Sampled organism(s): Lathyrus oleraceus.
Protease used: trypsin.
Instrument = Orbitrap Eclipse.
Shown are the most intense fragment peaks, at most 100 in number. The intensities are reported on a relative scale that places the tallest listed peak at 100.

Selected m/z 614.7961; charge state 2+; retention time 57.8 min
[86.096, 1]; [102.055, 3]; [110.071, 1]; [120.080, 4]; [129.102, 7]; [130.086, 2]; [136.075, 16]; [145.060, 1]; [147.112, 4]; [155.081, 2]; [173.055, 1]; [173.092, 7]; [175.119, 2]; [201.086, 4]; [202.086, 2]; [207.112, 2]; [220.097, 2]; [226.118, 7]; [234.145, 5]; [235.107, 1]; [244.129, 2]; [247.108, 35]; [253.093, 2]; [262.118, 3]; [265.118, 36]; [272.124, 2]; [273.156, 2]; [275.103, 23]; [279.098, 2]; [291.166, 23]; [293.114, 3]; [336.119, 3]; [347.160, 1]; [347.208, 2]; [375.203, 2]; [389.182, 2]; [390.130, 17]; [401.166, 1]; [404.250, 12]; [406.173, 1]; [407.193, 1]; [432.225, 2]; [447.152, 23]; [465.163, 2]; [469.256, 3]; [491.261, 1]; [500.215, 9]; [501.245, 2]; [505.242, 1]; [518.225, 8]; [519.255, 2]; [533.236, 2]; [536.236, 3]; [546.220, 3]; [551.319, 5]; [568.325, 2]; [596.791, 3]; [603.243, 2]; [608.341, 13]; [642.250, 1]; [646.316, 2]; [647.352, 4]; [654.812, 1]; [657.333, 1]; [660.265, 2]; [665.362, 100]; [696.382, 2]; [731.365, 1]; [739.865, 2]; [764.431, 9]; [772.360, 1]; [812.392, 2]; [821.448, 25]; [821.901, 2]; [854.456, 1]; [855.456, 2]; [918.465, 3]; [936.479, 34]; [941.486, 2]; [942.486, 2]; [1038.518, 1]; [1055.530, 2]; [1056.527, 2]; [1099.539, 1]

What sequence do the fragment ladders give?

The precursor sits at m/z 614.7961 with charge 2+, so the neutral mass is 1227.578 Da.

Start at 19.018 (water plus a proton) and follow the y series from the C-terminus:
y1 147.112: +128.094 = K
y2 234.145: +87.033 = S
y3 291.166: +57.021 = G
y4 404.250: +113.084 = L/I
y5 551.319: +147.069 = F
y6 608.341: +57.022 = G
y7 665.362: +57.021 = G
y8 764.431: +99.069 = V
y9 821.448: +57.017 = G
y10 936.479: +115.031 = D
y11 1099.539: +163.060 = Y
What remains between the final y ion and the whole peptide (MH+)? 129.05 = E

b series (read from the N-terminus; start 1.007, a proton):
b2 293.114: +292.107 = a gap, perhaps E + Y
b4 465.163: +172.049 = a gap, perhaps D + G

matched_peptide = EYDGVGGFIGSK; calculated_mass = 1227.577 Da. The mass differences alone cannot distinguish L from I.

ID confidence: almost certain
Peak assignments: 86.096 [immonium L/I], 102.055 [a1], 120.080 [immonium F], 129.102 [y1-H2O], 130.086 [y1-NH3], 136.075 [immonium Y], 145.060 [int. GS], 147.112 [y1], 173.055 [int. DG], 234.145 [y2], 262.118 [int. GGF], 265.118 [a2], 272.124 [int. DGV], 273.156 [y3-H2O], 275.103 [b2-H2O], 279.098 [int. YD], 291.166 [y3], 293.114 [b2], 336.119 [int. YDG], 375.203 [int. GGFI], 390.130 [b3-H2O], 404.250 [y4], 447.152 [b4-H2O], 465.163 [b4], 546.220 [b5-H2O], 551.319 [y5], 603.243 [b6-H2O], 608.341 [y6], 647.352 [y7-H2O], 660.265 [b7-H2O], 665.362 [y7], 764.431 [y8], 821.448 [y9], 918.465 [y10-H2O], 936.479 [y10], 1099.539 [y11]
Likely co-fragmented peptide: AEYAVDHNSGTGAVFFR, 3+, precursor 614.29. Ions: 175.119 [y1], 201.086 [b2], 469.256 [y3], 568.325 [y4], 696.382 [y6], 854.456 [y8], 941.486 [y9], 1055.530 [y10]